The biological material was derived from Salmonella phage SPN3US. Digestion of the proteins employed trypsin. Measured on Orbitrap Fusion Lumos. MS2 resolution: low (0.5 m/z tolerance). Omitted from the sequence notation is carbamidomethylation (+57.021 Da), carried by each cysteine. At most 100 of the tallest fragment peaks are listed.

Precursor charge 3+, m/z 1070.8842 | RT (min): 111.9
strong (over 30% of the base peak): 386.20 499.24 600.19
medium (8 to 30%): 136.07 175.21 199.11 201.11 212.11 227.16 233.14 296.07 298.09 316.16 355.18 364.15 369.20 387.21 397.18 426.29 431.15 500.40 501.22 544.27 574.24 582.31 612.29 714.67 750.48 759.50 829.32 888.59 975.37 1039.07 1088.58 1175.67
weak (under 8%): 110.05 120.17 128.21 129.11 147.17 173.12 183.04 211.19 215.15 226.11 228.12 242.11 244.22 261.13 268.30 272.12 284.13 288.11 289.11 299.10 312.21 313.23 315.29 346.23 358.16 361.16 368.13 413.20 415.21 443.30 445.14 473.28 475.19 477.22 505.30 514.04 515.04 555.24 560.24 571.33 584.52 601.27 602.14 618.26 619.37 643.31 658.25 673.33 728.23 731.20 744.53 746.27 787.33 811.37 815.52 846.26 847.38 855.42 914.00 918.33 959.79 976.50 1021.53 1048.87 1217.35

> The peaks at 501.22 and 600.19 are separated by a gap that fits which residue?
Subtraction gives 98.97, which matches the residue mass of valine (V) (99.07).

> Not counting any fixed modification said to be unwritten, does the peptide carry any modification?
Yes, the peptide has acetylation on the N-terminus.

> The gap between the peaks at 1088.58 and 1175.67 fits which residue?
The residue matching the gap of 87.09 is serine (S), residue mass 87.03.

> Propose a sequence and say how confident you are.
- (ac)-LCANVPAQHAIQTALGGYQSISEFILPGGR, 0.90

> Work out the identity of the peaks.
y1 (175.21); y3 (289.11); y4 (386.20); y5 (499.24); y6 (612.29); y8 (888.59); y9 (975.37); y10 (1088.58); y11 (1175.67); b2 (316.16); b4 (501.22); b5 (600.19); y2-NH3 (215.15); y3-NH3 (272.12); b2-H2O (298.09); b5-H2O (582.31); a2 (288.11); b3-H2O or y4-NH3 (369.20); y7 or b14++ (759.50); imm(H) (110.05); imm(F) (120.17); imm(Y) (136.07); y5 13C (500.40); b5 13C (601.27); y9 13C (976.50)

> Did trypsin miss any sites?
Zero.